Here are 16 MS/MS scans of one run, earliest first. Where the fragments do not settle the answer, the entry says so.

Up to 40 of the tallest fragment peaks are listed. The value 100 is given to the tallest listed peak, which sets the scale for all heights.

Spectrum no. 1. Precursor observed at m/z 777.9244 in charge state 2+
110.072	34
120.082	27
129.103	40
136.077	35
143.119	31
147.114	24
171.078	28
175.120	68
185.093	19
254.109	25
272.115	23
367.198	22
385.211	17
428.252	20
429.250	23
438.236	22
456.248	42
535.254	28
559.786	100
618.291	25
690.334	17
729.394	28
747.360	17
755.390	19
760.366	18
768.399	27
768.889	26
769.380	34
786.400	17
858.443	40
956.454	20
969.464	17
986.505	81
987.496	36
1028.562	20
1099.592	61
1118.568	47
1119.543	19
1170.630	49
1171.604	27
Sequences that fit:
- PSSLAIQENANALAR	very strong, 99%
Error: +11.6 ppm | From protein: Fructose-bisphosphate aldolase B (ALDOB, P05062) | Species: Homo sapiens
Identified fragments: 175.120 = y1, 185.093 = b2, 367.198 = b4-H2O, 385.211 = b4, 428.252 = a5, 438.236 = b5-H2O, 456.248 = b5, 858.443 = y8, 986.505 = y9, 1099.592 = y10, 1170.630 = y11

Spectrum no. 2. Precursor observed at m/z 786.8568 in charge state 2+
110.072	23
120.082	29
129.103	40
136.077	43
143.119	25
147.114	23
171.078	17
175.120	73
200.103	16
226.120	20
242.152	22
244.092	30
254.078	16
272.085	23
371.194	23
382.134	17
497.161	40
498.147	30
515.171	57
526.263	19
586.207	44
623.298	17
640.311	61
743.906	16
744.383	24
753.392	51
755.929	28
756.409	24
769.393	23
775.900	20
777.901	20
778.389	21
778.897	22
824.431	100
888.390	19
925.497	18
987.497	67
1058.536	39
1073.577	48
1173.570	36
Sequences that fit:
- (fo)-NEQDAYAINSYTR	moderate, 80%
- other	very weak, 20%
Identified fragments: 136.077 = immonium Y, 175.120 = y1, 244.092 = a2, 254.078 = b2-H2O, 272.085 = b2, 382.134 = b3-H2O, 497.161 = b4-H2O, 498.147 = b4-NH3, 515.171 = b4, 526.263 = y4, 586.207 = b5, 640.311 = y5, 753.392 = y6, 824.431 = y7, 987.497 = y8, 1058.536 = y9, 1173.570 = y10

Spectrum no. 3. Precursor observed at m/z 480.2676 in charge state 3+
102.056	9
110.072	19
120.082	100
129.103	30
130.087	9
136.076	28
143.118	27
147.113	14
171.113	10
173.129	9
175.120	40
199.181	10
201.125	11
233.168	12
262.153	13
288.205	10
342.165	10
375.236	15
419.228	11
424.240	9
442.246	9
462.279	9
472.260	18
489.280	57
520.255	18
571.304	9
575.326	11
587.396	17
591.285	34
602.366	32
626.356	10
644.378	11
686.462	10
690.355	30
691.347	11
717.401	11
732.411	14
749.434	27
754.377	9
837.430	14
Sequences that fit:
- M(ox)K(me)ETAVFINISR	moderate, 70%
- M(ox)KE(me)TAVFINISR	very weak, 20%
- other	very weak, 10%
The peaks do not settle the modification site.
From protein: Glyoxylate reductase/hydroxypyruvate reductase (GRHPR, Q9UBQ7) | Species: Homo sapiens
Identified fragments for the leading candidate: 102.056 = immonium E, 120.082 = immonium F, 143.118 = internal AV-CO, 171.113 = internal AV, 173.129 = internal IS-CO, 175.120 = y1, 201.125 = internal IS, 262.153 = y2, 375.236 = y3, 472.260 = y4-NH3, 489.280 = y4, 520.255 = b4, 575.326 = y10++, 591.285 = b5, 602.366 = y5, 626.356 = b6-CH4SO, 690.355 = b6, 732.411 = y6-NH3, 749.434 = y6, 837.430 = b7

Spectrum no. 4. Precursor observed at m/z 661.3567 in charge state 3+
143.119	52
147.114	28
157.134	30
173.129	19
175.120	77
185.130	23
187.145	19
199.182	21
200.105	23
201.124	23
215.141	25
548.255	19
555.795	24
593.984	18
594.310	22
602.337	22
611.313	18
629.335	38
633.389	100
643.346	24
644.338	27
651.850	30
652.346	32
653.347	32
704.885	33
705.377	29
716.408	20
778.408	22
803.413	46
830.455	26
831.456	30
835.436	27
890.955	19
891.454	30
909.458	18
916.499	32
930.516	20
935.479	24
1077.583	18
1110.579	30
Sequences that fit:
- IAQNFGLQH(cam)LSSGHFLR	strong, 90%
Error: +10.1 ppm | From protein: Adenylate kinase 4, mitochondrial (AK4, P27144) | Species: Homo sapiens
Identified fragments: 157.134 = a2, 175.120 = y1, 185.130 = b2, 555.795 = y9++, 611.313 = y10-NH3++, 704.885 = y12++, 778.408 = y13++, 803.413 = y7, 835.436 = y14++, 890.955 = y15-NH3++, 891.454 = y15-NH3++ iso1, 916.499 = y8, 1110.579 = y9

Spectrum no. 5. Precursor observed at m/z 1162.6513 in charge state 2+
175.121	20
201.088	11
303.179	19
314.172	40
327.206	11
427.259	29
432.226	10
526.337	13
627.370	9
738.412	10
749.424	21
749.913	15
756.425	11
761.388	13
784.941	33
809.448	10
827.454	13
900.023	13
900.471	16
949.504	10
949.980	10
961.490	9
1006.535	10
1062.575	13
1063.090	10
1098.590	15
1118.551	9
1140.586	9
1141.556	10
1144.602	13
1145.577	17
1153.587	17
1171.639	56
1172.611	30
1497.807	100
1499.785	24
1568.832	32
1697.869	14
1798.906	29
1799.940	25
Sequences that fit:
- AELLVTEAPSK(me)PITVTVEEQR	strong, 85%
- other	very weak, 15%
Error: +10.6 ppm | From protein: Basement membrane-specific heparan sulfate proteoglycan core protein (HSPG2, P98160) | Species: Homo sapiens
Identified fragments: 175.121 = y1, 201.088 = b2, 303.179 = y2, 314.172 = b3, 327.206 = internal PSK(me), 427.259 = b4, 432.226 = y3, 627.370 = b6, 738.412 = b7-H2O, 749.424 = y13++, 756.425 = b7, 761.388 = y6, 784.941 = y14++, 809.448 = b8-H2O, 827.454 = b8, 949.504 = y17++, 961.490 = y8, 1171.639 = y10, 1497.807 = y13

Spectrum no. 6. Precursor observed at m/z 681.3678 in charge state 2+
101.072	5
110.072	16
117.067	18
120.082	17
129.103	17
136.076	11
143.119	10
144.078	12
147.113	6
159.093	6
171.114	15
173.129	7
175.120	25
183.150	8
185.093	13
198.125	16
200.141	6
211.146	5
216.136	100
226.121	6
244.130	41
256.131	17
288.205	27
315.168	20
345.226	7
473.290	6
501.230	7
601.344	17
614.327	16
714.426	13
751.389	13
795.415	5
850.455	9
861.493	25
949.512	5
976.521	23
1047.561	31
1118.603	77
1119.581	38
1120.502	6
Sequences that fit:
- (cam)-SVAADFIQQGIR	moderate, 65%
- other	very weak, 35%
Identified fragments: 101.072 = immonium Q, 117.067 = a1, 120.082 = immonium F, 143.119 = internal VA-CO, 171.114 = internal VA, 175.120 = y1, 216.136 = a2, 226.121 = b2-H2O, 244.130 = b2, 288.205 = y2, 315.168 = b3, 345.226 = y3, 473.290 = y4, 501.230 = b5, 601.344 = y5, 714.426 = y6, 861.493 = y7, 976.521 = y8, 1047.561 = y9, 1118.603 = y10

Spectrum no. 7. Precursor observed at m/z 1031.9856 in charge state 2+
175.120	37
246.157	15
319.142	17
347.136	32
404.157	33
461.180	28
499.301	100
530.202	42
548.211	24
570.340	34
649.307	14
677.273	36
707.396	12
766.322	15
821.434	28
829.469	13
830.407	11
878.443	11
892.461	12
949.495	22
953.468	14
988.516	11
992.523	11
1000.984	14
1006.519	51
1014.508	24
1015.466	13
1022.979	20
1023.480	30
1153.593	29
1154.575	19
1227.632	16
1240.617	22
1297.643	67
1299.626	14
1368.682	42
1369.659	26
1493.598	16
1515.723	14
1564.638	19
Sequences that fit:
- (fo)-GNFGGSFAGSFGGAGGHAPGVAR	strong, 90%
Error: +7.8 ppm | From protein: Heterogeneous nuclear ribonucleoprotein M (HNRNPM, P52272) | Species: Homo sapiens
Identified fragments: 175.120 = y1, 246.157 = y2, 319.142 = a3, 347.136 = b3, 404.157 = b4, 461.180 = b5, 499.301 = y5, 530.202 = b6-H2O, 548.211 = b6, 570.340 = y6, 677.273 = b7-H2O, 707.396 = y7, 766.322 = b8, 821.434 = y9, 830.407 = y19++, 892.461 = y10, 949.495 = y11, 1006.519 = y12, 1022.979 = parent-H2O++, 1023.480 = parent-NH3++, 1153.593 = y13, 1240.617 = y14, 1297.643 = y15, 1368.682 = y16, 1493.598 = b17, 1515.723 = y17, 1564.638 = b18

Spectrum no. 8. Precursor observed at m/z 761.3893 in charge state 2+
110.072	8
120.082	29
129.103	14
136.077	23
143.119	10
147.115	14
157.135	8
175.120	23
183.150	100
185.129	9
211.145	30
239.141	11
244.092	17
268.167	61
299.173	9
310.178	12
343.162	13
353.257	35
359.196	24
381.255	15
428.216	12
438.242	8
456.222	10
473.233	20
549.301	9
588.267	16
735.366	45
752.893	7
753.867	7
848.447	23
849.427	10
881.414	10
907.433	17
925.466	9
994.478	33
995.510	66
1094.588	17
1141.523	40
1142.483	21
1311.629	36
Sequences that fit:
- PIGIFSGYVDNPDK	very strong, 99%
Error: +8.5 ppm | From protein: Acyl-coenzyme A synthetase ACSM2A, mitochondrial (ACSM2A, Q08AH3) | Species: Homo sapiens
Identified fragments: 120.082 = immonium F, 129.103 = y1-H2O, 136.077 = immonium Y, 147.115 = y1, 183.150 = a2, 211.145 = b2, 268.167 = b3, 353.257 = a4, 359.196 = y3, 381.255 = b4, 473.233 = y4, 588.267 = y5, 907.433 = y8, 1141.523 = y10, 1311.629 = y12

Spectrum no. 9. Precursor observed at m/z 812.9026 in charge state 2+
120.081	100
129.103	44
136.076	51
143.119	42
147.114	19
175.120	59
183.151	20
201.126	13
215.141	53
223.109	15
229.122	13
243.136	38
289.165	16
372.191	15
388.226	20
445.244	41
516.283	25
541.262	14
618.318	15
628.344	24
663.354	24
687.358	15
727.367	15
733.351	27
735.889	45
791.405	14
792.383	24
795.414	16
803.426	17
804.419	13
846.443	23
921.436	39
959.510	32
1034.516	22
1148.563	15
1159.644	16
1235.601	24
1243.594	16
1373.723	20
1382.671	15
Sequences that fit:
- ELFSNLQ(deam)EFAGPSGK	very strong, 99%
Error: +7.7 ppm | From protein: Thiol S-methyltransferase TMT1A (TMT1A, Q9H8H3) | Species: Homo sapiens
Identified fragments: 120.081 = immonium F, 129.103 = y1-H2O, 147.114 = y1, 215.141 = a2, 243.136 = b2, 372.191 = b3-H2O, 388.226 = y4, 445.244 = y5, 516.283 = y6, 663.354 = y7, 921.436 = y9, 1034.516 = y10, 1148.563 = y11, 1235.601 = y12, 1382.671 = y13

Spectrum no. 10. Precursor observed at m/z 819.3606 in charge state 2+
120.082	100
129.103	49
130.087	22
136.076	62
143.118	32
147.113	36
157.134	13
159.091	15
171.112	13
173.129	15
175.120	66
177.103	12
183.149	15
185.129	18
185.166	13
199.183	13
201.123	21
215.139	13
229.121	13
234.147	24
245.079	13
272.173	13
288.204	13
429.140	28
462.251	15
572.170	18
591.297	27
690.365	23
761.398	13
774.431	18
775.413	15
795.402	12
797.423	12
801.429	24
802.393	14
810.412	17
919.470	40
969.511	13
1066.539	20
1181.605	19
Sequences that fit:
- TC(triox)GFDFTGAVEDISK	strong, 85%
- other	very weak, 15%
Error: +8.5 ppm | From protein: Aspartate aminotransferase, mitochondrial (GOT2, P00505) | Species: Homo sapiens
Identified fragments: 120.082 = immonium F, 129.103 = y1-H2O, 130.087 = y1-NH3, 147.113 = y1, 234.147 = y2, 462.251 = y4, 572.170 = b5, 591.297 = y5, 690.365 = y6, 761.398 = y7, 919.470 = y9, 1066.539 = y10

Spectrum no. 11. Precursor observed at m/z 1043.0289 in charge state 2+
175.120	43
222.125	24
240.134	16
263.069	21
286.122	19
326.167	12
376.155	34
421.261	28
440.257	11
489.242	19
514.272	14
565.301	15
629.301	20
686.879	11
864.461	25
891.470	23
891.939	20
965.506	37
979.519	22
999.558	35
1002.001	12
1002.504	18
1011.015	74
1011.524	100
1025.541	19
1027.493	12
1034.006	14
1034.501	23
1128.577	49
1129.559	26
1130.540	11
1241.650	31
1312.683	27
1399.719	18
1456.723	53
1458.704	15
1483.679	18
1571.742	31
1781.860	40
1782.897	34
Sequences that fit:
- (fo)-M(ox)KPLDGSALYTGSALDFVR	weak, 45%
- M(ox)K(fo)PLDGSALYTGSALDFVR	weak, 40%
- (fo)-MKP(ox)LDGSALYTGSALDFVR	very weak, 5%
The peaks do not settle the modification site.
From protein: Collagen alpha-3(VI) chain (COL6A3, P12111) | Species: Homo sapiens
Identified fragments for the leading candidate: 175.120 = y1, 240.134 = b2-CH4SO, 286.122 = b2-H2O, 421.261 = y3, 514.272 = b4, 565.301 = b5-CH4SO, 629.301 = b5, 864.461 = y8, 891.470 = y17++, 965.506 = y9, 1034.006 = parent-H2O++, 1034.501 = parent-NH3++, 1128.577 = y10, 1241.650 = y11, 1312.683 = y12, 1399.719 = y13, 1456.723 = y14, 1571.742 = y15

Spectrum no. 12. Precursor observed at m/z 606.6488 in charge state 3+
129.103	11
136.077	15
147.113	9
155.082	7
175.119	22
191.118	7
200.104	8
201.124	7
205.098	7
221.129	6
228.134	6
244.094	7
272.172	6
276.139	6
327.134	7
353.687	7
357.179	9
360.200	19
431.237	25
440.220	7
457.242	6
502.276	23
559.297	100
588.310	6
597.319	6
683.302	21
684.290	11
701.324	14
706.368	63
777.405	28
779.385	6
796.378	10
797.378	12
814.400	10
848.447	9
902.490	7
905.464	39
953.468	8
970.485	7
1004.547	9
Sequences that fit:
- ENTLN(deam)QLVGAAFGAAGQR	weak, 50%
- ENTLNQ(deam)LVGAAFGAAGQR	weak, 50%
The peaks do not settle the modification site.
From protein: Methylmalonate-semialdehyde/malonate-semialdehyde dehydrogenase [acylating], mitochondrial (ALDH6A1, Q02252) | Species: Homo sapiens
Identified fragments for the leading candidate: 175.119 = y1, 200.104 = internal GAA, 205.098 = internal FG, 228.134 = internal VGA, 244.094 = b2, 327.134 = b3-H2O, 353.687 = y7++, 357.179 = internal LN(deam)Q, 360.200 = y3, 431.237 = y4, 440.220 = b4-H2O, 502.276 = y5, 559.297 = y6, 683.302 = b6-H2O, 684.290 = b6-NH3, 701.324 = b6, 706.368 = y7, 777.405 = y8, 796.378 = b7-H2O, 797.378 = b7-NH3, 814.400 = b7, 848.447 = y9, 905.464 = y10, 953.468 = b9-NH3, 970.485 = b9, 1004.547 = y11

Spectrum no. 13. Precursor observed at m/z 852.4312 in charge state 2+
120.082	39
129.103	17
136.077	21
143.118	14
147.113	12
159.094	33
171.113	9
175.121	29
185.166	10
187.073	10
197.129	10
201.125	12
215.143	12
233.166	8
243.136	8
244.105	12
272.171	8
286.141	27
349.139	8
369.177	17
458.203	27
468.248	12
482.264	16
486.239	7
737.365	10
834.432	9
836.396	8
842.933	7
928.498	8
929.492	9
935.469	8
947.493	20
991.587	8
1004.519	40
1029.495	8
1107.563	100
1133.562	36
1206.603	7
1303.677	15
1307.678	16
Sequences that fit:
- DVWGIEGPID(cam)AAFTR	moderate, 70%
- other	very weak, 30%
Identified fragments: 120.082 = immonium F, 159.094 = immonium W, 175.121 = y1, 458.203 = b4, 486.239 = internal WGIE, 737.365 = y6, 836.396 = b8-H2O, 929.492 = y8-H2O, 947.493 = y8, 1004.519 = y9, 1133.562 = y10, 1303.677 = y12

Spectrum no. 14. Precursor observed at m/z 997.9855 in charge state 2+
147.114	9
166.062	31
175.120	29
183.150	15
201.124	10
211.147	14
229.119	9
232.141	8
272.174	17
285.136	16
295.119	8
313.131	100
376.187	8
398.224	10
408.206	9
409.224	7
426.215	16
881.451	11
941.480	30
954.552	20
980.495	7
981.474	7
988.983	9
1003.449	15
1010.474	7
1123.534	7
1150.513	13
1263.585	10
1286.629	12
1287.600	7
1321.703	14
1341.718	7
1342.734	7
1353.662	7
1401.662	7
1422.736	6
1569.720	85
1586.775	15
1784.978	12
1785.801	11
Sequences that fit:
- (fo)-HFIPADYLESTEEFIR	strong, 85%
- other	very weak, 15%
Error: +7.2 ppm | From protein: Sorbin and SH3 domain-containing protein 1 (SORBS1, Q9BX66) | Species: Homo sapiens
Identified fragments: 166.062 = b1, 175.120 = y1, 183.150 = internal IP-CO, 211.147 = internal IP, 285.136 = a2, 295.119 = b2-H2O, 313.131 = b2, 398.224 = a3, 408.206 = b3-H2O, 426.215 = b3, 988.983 = parent-H2O++, 1010.474 = y8, 1286.629 = y10, 1401.662 = y11

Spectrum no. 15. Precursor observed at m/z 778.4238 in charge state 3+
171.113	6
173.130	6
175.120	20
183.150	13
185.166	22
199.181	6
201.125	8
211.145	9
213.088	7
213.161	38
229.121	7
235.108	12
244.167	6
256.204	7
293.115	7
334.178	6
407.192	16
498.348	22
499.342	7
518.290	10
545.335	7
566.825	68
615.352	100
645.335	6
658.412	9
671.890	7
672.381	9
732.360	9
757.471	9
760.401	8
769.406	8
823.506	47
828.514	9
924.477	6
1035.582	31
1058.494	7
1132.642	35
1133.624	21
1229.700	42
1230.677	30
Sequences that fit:
- MMETERLVLPPPDPLDLPLR as its M+1 isotope	strong, 90%
From protein: Superkiller complex protein 2 (SKIC2, Q15477) | Species: Homo sapiens
Identified fragments: 175.120 = y1, 183.150 = internal LP-CO, 185.166 = internal LV-CO, 201.125 = internal LD-CO, 211.145 = internal LP, 213.088 = internal PD, 213.161 = internal LV, 229.121 = internal LD, 407.192 = internal PPPD, 498.348 = y4, 518.290 = y9++, 566.825 = y10++, 615.352 = y11++, 671.890 = y12++, 823.506 = y7, 1035.582 = y9, 1132.642 = y10, 1229.700 = y11

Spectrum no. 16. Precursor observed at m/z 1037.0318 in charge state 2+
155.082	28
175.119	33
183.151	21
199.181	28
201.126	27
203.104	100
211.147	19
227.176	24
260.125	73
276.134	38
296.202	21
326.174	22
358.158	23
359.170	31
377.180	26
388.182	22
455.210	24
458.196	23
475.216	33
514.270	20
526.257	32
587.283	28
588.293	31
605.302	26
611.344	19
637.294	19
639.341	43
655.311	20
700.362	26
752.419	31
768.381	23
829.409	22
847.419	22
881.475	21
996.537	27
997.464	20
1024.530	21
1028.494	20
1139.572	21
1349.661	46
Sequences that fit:
- FQTIDIEPDIEALLSQGPS	very strong, 99%
Error: +8.5 ppm | From protein: Glutathione peroxidase 1 (GPX1, P07203) | Species: Homo sapiens
Identified fragments: 155.082 = internal GP, 199.181 = internal LL-CO, 203.104 = y2, 227.176 = internal LL, 260.125 = y3, 276.134 = b2, 358.158 = internal DIE, 359.170 = b3-H2O, 377.180 = b3, 388.182 = y4, 458.196 = y5-NH3, 475.216 = y5, 587.283 = b5-H2O, 588.293 = y6, 605.302 = b5, 700.362 = b6-H2O, 829.409 = b7-H2O, 847.419 = b7, 996.537 = y10-H2O, 1028.494 = parent-NH3++

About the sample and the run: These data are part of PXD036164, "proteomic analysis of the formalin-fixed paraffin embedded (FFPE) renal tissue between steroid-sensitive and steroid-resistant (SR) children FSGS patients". Species: Homo sapiens. FFPE sections deparaffinized (xylene, ethanol series), lysed/reduced/alkylated at 99°C, trypsin digested, C18 desalted; EASY-nLC 1200 C18 75 min gradient on Q Exactive HF-X, DDA, HCD. Cleavage enzyme: trypsin. The experiment used HCD for fragmentation.